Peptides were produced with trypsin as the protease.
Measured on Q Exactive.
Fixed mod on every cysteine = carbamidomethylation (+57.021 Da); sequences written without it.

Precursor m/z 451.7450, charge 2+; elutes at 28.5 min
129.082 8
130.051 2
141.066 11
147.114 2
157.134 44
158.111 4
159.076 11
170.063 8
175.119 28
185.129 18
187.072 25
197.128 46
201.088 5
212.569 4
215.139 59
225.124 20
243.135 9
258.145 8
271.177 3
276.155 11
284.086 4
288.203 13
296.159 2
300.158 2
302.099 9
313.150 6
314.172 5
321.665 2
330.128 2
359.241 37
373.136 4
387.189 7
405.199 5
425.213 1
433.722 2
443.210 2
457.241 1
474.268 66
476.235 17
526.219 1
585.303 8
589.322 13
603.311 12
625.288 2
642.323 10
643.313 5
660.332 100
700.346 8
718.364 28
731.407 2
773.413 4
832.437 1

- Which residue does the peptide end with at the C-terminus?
  K, lysine.

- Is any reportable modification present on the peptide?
  No modification to report.

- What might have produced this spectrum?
  ALEIAEEK (confidence 0.99)

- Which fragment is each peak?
  a2 157.134 | y6 718.364 | b2 185.129 | y4 476.235 | y5 589.322 | y2 276.155 | y2-H2O 258.145 | y3-H2O 387.189 | b3 314.172 | y3 405.199 | internal-AEE 330.128 | y1 147.114 | b3-H2O 296.159
Likely also present: ELGEDAIR [z=2] - y1 175.119 | b2 243.135 | y2 288.203 | b3 300.158 | y3 359.241 | y4 474.268 | y5 603.311 | y6 660.332 | y7 773.413